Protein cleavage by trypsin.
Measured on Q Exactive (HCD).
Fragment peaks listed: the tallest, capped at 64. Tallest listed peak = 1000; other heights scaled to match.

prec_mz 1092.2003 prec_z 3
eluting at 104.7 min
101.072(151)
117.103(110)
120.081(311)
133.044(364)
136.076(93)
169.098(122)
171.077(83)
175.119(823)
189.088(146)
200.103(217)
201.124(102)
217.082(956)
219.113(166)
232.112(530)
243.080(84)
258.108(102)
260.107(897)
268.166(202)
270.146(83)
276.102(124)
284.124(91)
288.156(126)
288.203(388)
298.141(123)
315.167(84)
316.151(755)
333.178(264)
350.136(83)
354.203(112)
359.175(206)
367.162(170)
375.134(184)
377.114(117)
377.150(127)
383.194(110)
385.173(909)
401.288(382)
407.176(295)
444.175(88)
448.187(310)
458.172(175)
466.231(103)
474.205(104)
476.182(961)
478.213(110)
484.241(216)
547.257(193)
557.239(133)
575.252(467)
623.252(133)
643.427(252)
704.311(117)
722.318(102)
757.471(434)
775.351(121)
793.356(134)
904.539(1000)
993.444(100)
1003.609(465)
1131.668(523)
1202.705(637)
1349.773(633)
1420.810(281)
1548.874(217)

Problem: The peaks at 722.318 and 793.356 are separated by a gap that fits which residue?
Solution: The spacing comes out at 71.038. That corresponds to alanine (A), residue mass 71.037.

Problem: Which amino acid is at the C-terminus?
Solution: R, arginine.

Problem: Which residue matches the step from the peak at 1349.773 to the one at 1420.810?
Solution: Observed 71.037, residue mass 71.037, matched to alanine (A).

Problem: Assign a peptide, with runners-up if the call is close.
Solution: TDVC[+57.0215]VFAAQEDLETM[+15.9949]QAFAQVFNK[+114.0429]LIR
Reliability: very strong

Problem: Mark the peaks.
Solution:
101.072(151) imm. Q
117.103(110) unknown
120.081(311) imm. F
133.044(364) imm. C(cam)
136.076(93) unknown
169.098(122) unknown
171.077(83) unknown
175.119(823) y1
189.088(146) a2
200.103(217) int(AQ)
201.124(102) unknown
217.082(956) b2
219.113(166) int(FA)
232.112(530) int(VC[+57.0215]-CO)
243.080(84) unknown
258.108(102) int(QE)
260.107(897) int(VC[+57.0215])
268.166(202) unknown
270.146(83) unknown
276.102(124) int(M[+15.9949]Q)
284.124(91) unknown
288.156(126) a3
288.203(388) y2
298.141(123) b3-H2O
315.167(84) unknown
316.151(755) b3
333.178(264) unknown
350.136(83) unknown
354.203(112) unknown
359.175(206) int(VC[+57.0215]V)
367.162(170) unknown
375.134(184) int(DVC[+57.0215])
377.114(117) unknown
377.150(127) int(TM[+15.9949]Q)
383.194(110) unknown
385.173(909) unknown
401.288(382) y3
407.176(295) int(C[+57.0215]VF)
444.175(88) int(AQED)
448.187(310) a4
458.172(175) b4-H2O
466.231(103) unknown
474.205(104) int(DVC[+57.0215]V)
476.182(961) b4
478.213(110) int(C[+57.0215]VFA)
484.241(216) unknown
547.257(193) a5
557.239(133) b5-H2O
575.252(467) b5
623.252(133) unknown
643.427(252) y4
704.311(117) b6-H2O
722.318(102) b6
757.471(434) y5
775.351(121) b7-H2O
793.356(134) b7
904.539(1000) y6
993.444(100) unknown
1003.609(465) y7
1131.668(523) y8
1202.705(637) y9
1349.773(633) y10
1420.810(281) y11
1548.874(217) y12

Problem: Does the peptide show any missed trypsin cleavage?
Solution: Missed cleavages: none.

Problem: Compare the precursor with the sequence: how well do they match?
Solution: The expected m/z is 1092.2006, making the error -0.2 ppm.

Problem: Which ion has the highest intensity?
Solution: At m/z 904.539: y6, corresponding to the last 6 residues (FNKLIR), charge 1+.